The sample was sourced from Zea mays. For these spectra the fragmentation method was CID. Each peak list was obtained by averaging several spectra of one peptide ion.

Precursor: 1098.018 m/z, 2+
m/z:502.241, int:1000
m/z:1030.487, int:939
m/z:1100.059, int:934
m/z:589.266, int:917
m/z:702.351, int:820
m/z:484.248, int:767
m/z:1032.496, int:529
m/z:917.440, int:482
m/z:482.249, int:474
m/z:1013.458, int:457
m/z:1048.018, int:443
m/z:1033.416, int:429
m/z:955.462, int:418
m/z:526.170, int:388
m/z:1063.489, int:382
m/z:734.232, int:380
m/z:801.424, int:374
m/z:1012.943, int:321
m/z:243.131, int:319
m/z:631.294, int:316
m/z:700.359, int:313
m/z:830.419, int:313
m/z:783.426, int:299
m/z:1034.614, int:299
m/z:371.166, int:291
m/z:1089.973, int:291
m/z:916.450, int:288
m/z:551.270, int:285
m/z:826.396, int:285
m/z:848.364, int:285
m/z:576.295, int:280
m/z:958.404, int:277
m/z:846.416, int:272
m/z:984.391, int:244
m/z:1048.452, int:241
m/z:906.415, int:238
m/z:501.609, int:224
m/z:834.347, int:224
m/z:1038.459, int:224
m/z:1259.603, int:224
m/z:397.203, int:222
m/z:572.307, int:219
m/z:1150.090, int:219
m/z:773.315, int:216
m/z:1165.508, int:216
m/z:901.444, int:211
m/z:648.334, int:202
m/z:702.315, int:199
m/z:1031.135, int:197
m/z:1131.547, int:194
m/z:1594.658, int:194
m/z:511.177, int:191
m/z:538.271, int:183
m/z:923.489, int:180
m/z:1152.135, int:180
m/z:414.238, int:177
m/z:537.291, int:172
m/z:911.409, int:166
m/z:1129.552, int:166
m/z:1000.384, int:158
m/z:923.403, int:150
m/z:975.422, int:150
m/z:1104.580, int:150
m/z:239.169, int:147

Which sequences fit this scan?
AVLESMC[Carbamidomethyl]FQVNDVLSSMHK, 0.99

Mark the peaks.
482.249 (b5-18) | 484.248 (y4-18) | 502.241 (y4) | 526.170 (internal SMC[Carbamidomethyl]F) | 589.266 (y5) | 631.294 (b6) | 702.351 (y6) | 773.315 (b7-18) | 783.426 (y7-18) | 801.424 (y7) | 848.364 (y14(2+)) | 916.450 (y8) | 1012.943 (y17(2+)) | 1013.458 (y9-17) | 1030.487 (y9) | 1048.452 (b9-18) | 1129.552 (y10) | 1165.508 (b10)

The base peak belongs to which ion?
m/z 502.241, ion y4, the last 4 residues (SMHK), charge 1+.

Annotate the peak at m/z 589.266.
What appears at m/z 589.266 is y5, namely the last 5 residues (SSMHK), charge 1+.